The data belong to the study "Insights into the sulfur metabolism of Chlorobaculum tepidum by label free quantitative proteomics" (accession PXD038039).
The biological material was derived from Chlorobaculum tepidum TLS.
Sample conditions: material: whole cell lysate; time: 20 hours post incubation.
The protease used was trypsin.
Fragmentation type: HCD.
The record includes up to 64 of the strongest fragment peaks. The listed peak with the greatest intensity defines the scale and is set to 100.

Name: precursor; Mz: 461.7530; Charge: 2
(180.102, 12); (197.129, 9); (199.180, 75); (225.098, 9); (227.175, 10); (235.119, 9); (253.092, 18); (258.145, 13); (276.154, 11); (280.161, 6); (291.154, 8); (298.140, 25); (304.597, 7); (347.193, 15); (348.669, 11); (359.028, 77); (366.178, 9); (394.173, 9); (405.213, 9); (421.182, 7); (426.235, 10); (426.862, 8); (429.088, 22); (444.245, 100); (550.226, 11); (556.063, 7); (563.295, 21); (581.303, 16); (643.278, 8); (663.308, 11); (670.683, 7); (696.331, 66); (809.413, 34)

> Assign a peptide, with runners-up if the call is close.
LIDHPAEK, probability 99%

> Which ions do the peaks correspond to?
276.15 → y2
347.19 → y3
444.25 → y4
581.30 → y5
291.15 → y5^2
696.33 → y6
348.67 → y6^2
809.41 → y7
405.21 → y7^2
227.18 → b2
258.15 → y2-18
426.24 → y4-18
563.30 → y5-18
199.18 → a2
225.10 → int DH-28
235.12 → int HP
253.09 → int DH
298.14 → int PAE
366.18 → int IDH
421.18 → int DHPA